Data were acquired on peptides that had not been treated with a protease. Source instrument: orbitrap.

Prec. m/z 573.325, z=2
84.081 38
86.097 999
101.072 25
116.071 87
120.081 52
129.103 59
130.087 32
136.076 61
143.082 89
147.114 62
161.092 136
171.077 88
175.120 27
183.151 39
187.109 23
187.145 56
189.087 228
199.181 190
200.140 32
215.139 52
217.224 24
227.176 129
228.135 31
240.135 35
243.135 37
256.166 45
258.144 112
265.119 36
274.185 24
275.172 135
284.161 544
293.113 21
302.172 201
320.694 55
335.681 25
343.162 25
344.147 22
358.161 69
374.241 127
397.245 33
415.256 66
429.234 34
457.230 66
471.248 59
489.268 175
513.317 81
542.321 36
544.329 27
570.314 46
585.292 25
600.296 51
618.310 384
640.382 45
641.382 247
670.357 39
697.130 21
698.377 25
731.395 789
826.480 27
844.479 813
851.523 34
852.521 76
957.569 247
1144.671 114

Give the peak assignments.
{"L/I immonium": 86.097, "y7": 844.479, "y6": 731.395, "b3-H2O": 284.161, "y5": 618.310, "y8": 957.569, "b2": 189.087, "b3": 302.172, "internal IL-CO": 199.181, "y4": 489.268, "a2": 161.092, "y2": 275.172, "internal IL": 227.176, "y3": 374.241, "y2-NH3": 258.144, "b2-H2O": 171.077, "internal LED": 358.161, "b4": 415.256, "internal LEDV": 457.230, "y1": 147.114, "y1-H2O": 129.103, "internal LLED": 471.248, "internal TI-CO": 187.145, "internal TI": 215.139, "y5-H2O": 600.296, "K-NH3 immonium": 84.081, "internal LE": 243.135, "b4-H2O": 397.245, "y1-NH3": 130.087, "internal VQ-CO": 200.140, "internal VQ": 228.135, "Q immonium": 101.072, "internal DVQ": 343.162, "internal EDV": 344.147}

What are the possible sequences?
STILLEDVQK
ID confidence: 99%

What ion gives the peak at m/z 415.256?
The peak at m/z 415.256 comes from b4, that is, the first 4 residues (STIL), charge 1+.

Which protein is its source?
Unconventional myosin-Va (MYO5A, Q9Y4I1), residues 1292 to 1301.